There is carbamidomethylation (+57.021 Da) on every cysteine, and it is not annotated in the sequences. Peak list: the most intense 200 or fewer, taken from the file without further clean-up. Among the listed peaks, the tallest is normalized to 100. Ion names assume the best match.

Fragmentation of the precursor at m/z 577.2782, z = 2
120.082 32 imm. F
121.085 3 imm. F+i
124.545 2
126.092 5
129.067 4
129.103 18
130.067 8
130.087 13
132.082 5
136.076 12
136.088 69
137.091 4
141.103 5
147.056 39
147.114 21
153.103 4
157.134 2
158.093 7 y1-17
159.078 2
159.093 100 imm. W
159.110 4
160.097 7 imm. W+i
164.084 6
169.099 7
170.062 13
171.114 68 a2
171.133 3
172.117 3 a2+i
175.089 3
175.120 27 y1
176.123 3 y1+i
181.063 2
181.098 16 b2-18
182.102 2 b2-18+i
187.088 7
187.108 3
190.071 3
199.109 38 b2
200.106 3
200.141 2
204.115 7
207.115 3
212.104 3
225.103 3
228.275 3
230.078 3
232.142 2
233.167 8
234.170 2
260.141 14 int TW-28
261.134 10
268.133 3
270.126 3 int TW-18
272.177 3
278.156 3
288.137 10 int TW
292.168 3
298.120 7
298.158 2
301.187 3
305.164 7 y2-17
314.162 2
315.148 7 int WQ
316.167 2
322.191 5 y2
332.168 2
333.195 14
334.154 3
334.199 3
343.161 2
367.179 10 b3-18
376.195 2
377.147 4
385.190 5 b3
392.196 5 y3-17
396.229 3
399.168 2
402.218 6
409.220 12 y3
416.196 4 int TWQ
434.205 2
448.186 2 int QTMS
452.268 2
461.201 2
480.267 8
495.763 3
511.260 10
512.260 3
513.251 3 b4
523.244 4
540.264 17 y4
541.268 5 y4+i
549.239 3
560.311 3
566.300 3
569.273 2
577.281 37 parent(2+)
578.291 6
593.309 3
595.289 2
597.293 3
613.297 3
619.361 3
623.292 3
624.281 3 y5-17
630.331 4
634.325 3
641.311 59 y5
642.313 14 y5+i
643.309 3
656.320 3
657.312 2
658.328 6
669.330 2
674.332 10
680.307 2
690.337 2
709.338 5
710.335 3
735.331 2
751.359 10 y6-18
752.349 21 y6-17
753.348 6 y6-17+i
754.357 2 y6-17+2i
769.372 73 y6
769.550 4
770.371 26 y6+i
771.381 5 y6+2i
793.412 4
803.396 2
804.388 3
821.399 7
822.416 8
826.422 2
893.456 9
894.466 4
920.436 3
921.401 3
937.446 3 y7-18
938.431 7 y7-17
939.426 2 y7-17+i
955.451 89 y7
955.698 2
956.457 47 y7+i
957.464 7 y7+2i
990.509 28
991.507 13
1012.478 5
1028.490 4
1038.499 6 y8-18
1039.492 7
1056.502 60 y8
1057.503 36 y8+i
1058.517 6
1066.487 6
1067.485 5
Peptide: PTWQTMSFR [almost certain, 99%]
Chemical formula: C52H76N14O14S
Error: +2.8 ppm
Explained intensity: 60%
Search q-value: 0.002
From protein: Delta(24)-sterol reductase (101738979, A0A8R2AHW6)
Species: Bombyx mori
Neutral mass: 1152.542 Da

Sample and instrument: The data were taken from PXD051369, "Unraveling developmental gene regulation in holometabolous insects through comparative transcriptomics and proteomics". Sample source (organism): Bombyx mori. Sample details: material: whole animal; time: egg, freshly laid (white); stage: egg. Proteins were digested with trypsin. These are HCD spectra acquired on Orbitrap Exploris 480.